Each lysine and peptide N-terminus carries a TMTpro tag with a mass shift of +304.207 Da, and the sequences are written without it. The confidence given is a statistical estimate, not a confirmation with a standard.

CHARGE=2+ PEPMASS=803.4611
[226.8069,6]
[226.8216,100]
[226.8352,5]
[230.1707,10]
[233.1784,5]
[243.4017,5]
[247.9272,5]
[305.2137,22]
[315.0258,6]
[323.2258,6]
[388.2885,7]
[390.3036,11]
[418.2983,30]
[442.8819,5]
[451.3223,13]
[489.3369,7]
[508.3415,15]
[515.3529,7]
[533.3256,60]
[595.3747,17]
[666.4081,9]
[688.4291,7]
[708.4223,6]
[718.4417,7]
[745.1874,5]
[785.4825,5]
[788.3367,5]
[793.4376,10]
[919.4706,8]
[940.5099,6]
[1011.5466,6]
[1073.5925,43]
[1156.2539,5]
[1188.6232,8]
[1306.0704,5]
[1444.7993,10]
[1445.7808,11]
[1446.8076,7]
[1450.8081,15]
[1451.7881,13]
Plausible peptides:
1. LDPYFASGK [firm]
Elemental formula: C63[13C]14H118N12[15N]4O20; Calculated monoisotopic mass: 1604.9059 Da; Precursor mass error: +1.1 ppm; Explained intensity: 47%; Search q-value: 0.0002; Order not shown by the fragments: P3-Y4
Explained peaks: 305.21 (intact tag) | 390.30 (a1) | 418.30 (b1) | 451.32 (y1) | 508.34 (y2) | 533.33 (b2) | 595.37 (y3) | 666.41 (y4) | 793.44 (b4) | 940.51 (b5) | 1011.55 (b6) | 1073.59 (y7) | 1188.62 (y8)

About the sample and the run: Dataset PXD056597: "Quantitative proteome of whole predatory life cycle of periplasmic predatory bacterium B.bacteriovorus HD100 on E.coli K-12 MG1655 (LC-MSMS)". In terms of species, the sample is from Bdellovibrio bacteriovorus HD100. Sample conditions: strain: HD100 and K-12 MG1655; material: cell pellet; genotype: wild type; medium: Ca/HEPES buffer. The proteins underwent trypsin digestion. Which instrument? Orbitrap Fusion Lumos.